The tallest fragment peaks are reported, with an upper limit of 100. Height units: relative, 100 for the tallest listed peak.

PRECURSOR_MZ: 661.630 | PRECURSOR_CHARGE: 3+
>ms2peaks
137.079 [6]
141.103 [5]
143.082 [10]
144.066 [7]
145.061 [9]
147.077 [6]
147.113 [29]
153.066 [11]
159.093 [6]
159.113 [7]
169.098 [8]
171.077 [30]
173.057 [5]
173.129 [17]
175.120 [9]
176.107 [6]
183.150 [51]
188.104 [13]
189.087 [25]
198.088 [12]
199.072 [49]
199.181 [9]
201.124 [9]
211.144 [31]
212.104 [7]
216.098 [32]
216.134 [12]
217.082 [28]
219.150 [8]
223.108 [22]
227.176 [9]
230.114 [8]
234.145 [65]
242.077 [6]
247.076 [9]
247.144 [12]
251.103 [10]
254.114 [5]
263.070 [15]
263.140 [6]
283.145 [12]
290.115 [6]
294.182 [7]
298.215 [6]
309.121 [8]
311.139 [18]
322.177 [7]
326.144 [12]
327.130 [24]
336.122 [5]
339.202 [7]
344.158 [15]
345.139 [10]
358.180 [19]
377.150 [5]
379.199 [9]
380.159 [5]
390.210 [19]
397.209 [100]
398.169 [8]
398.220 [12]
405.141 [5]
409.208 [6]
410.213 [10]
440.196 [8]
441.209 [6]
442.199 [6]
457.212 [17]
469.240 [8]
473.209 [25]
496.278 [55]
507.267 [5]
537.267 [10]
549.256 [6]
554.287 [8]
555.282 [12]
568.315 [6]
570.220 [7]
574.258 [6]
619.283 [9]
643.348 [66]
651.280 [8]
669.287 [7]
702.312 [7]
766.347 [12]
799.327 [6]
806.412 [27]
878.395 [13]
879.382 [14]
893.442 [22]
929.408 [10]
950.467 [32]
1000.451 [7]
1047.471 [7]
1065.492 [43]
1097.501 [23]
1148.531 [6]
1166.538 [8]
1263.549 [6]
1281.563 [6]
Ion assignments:
- 147.11: y1
- 234.15: y2
- 397.21: y3
- 496.28: y4
- 643.35: y5
- 322.18: y5++
- 806.41: y6
- 893.44: y7
- 950.47: y8
- 1065.49: y9
- 1166.54: y10
- 1281.56: y11
- 217.08: b2
- 345.14: b3
- 442.20: b4
- 555.28: b5
- 702.31: b6
- 216.13: y2-H2O
- 379.20: y3-H2O
- 1047.47: y9-H2O
- 1148.53: y10-H2O
- 1263.55: y11-H2O
- 199.07: b2-H2O
- 327.13: b3-H2O
- 537.27: b5-H2O
- 799.33: b7-H2O
- 189.09: a2
- 145.06: internal GS
- 173.06: internal DG
- 183.15: internal PI-CO
- 211.14: internal PI
- 212.10: internal TQ-H2O
- 219.15: internal FV-CO
- 223.11: internal SY-CO
- 230.11: internal TQ
- 247.14: internal FV
- 251.10: internal SY
- 263.07: internal M(ox)D
- 263.14: internal VY
- 283.15: internal YF-CO
- 311.14: internal YF
- 339.20: internal QPI
- 358.18: internal PIM(ox)
- 380.16: internal SYF-H2O
- 398.17: internal SYF
- 410.21: internal YFV
- 473.21: internal PIM(ox)D
- 574.26: internal PIM(ox)DT
Putative IDs:
#1 N(deam)TQPIM(ox)DTDGSYFVYSK, probability 0.70
#2 NTQ(deam)PIM(ox)DTDGSYFVYSK, probability 0.25
Precursor neutral mass: 1981.868 Da

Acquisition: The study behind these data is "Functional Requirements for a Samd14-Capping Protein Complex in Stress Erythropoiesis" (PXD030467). The sample: organism: Mus musculus; material: G1E-ΔEnh cells, anti-HA pulldown. The experiment used Q Exactive as its mass spectrometer.